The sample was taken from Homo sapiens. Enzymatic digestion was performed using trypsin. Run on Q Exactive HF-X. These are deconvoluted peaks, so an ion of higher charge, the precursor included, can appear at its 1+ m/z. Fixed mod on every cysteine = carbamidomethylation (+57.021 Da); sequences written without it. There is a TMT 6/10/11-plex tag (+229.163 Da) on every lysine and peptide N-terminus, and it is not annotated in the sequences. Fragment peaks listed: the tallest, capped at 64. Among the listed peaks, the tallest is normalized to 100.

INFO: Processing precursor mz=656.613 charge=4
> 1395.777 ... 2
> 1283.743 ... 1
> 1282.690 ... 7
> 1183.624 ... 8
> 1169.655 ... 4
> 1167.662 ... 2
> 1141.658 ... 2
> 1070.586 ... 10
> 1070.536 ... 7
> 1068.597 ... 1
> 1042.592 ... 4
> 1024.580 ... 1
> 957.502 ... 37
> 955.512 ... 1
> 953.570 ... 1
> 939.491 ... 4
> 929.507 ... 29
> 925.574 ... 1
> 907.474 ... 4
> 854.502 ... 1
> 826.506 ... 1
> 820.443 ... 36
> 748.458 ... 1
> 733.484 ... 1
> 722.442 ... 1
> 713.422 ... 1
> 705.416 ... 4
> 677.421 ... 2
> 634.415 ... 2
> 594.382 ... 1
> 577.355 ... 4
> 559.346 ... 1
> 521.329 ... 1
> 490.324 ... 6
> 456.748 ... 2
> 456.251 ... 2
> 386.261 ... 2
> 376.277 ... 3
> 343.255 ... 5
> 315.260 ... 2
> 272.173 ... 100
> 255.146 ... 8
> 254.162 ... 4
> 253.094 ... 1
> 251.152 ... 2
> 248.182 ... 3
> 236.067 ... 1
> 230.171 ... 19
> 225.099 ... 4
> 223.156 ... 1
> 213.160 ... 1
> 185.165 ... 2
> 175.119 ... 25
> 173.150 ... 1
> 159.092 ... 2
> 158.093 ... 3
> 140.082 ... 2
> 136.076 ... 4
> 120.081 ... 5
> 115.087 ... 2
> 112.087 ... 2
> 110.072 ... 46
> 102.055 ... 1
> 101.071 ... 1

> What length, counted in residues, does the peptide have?
It has 18 residues.

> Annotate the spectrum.
ion	m/z
y1 +R	175.119
y2 +P	272.173
b1 +L	343.255
b2 +F	490.324
b3 +S	577.355
b4 +Q	705.416
b5 +D	820.443
b6 +H	957.502
b7 +L	1070.586
b8 +V	1169.655
y1-NH3	158.093
y2-H2O	254.162
y2-NH3	255.146
b3-H2O	559.346
b6-H2O	939.491
a1	315.260
a4	677.421
a6	929.507
a7	1042.592
a8	1141.658
int. LV-CO	185.165
int. LV	213.160
int. HL-CO	223.156
int. DH-CO	225.099
int. HL	251.152
int. DH	253.094
int. YK	521.329
int. IYK	634.415
int. VIYK	733.484
Imm-Q	101.071
Imm-H	110.072
Imm-R-NH3	112.087
Imm-F	120.081
Imm-Y	136.076
intact tag	230.171

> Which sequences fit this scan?
LFSQDHLVIYKGYVDDPR - 99%

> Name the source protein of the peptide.
ADP-ribose pyrophosphatase, mitochondrial (NUDT9, Q9BW91), residues 256 to 273.

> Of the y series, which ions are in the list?
y1 and y2.

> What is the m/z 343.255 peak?
The peak at m/z 343.255 comes from b1, that is, the first residue (L), charge 1+.